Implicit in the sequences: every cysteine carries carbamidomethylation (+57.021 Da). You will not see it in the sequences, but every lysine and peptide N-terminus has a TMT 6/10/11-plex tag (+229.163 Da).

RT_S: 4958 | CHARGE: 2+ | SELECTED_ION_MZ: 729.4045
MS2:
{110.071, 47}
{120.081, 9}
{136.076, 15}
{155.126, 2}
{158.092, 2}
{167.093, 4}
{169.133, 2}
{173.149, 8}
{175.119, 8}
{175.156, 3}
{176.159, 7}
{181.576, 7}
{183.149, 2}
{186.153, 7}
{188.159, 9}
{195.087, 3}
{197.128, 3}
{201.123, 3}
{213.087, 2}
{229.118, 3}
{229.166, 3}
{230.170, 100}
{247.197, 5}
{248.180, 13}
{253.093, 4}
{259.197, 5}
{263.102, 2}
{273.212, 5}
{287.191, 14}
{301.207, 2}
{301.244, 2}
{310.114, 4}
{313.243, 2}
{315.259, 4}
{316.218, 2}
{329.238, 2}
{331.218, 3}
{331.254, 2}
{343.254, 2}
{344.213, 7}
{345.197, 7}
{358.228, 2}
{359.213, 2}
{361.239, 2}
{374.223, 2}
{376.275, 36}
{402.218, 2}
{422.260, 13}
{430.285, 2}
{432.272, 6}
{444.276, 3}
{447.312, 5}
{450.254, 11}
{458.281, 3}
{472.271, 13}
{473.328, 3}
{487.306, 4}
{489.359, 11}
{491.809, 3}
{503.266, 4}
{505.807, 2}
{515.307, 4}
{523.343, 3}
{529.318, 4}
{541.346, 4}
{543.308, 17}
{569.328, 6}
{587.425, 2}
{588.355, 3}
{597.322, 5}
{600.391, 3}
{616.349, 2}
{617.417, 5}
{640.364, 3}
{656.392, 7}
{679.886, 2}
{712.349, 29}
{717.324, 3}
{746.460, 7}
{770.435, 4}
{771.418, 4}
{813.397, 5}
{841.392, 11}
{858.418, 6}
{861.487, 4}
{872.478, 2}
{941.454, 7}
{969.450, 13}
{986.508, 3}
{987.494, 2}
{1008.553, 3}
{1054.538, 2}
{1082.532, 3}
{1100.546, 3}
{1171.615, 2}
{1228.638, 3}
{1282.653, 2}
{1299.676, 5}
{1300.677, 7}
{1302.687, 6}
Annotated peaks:
m/z 120.081: Imm-F
m/z 136.076: Imm-Y
m/z 230.170: tag ion
m/z 259.197: a1
m/z 287.191: b1
m/z 376.275: y1
m/z 422.260: a2
m/z 450.254: b2
m/z 489.359: y2
m/z 569.328: a3
m/z 597.322: b3
m/z 600.391: y3-NH3
m/z 617.417: y3
m/z 712.349: b4
m/z 746.460: y4
m/z 813.397: a5
m/z 841.392: b5
m/z 861.487: y5
m/z 941.454: a6
m/z 969.450: b6
m/z 1008.553: y6
m/z 1054.538: a7
m/z 1082.532: b7
m/z 1171.615: y7
Proposed peptide: GYFDEQLK
Conf.: 99%
Other possibilities: none
Elemental formula: C62[13C]8H106N12[15N]2O19
Share of listed intensity explained: 48%
Cleavages seen: 7 of 7
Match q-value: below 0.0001
Protein match: Large ribosomal subunit protein mL49 (Mrpl49, Q9CQ40)
Taxon: Mus musculus
Neutral mass: 1456.794 Da
Order not fixed by the main ion series: none

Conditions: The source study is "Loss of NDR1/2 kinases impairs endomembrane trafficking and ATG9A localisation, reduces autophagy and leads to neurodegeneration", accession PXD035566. The sample analysed here came from Mus musculus. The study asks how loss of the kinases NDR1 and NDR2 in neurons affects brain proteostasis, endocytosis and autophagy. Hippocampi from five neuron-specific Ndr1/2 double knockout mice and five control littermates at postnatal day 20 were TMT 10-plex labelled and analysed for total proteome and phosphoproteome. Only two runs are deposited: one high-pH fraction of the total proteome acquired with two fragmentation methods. Hippocampus lysis, trypsin digestion, TMT 10-plex labelling, pooling, C18 cleanup, sequential TiO2/Fe-NTA phosphoenrichment (flow-through for total proteome), high-pH reversed-phase fractionation; DDA on Orbitrap Eclipse with HCD MS2 or SPS MS3. Recorded for this sample: strain: C57BL/6J background; material: hippocampus; time: postnatal day 20; extract: total proteome (phospho-enrichment flow-through), high-pH reversed-phase fraction; tmt mix: 5 control and 5 Ndr1/2 double knockout hippocampi; fraction: high-pH fraction 4. Cleavage enzyme: trypsin. How were the spectra acquired? On Orbitrap Eclipse, using HCD.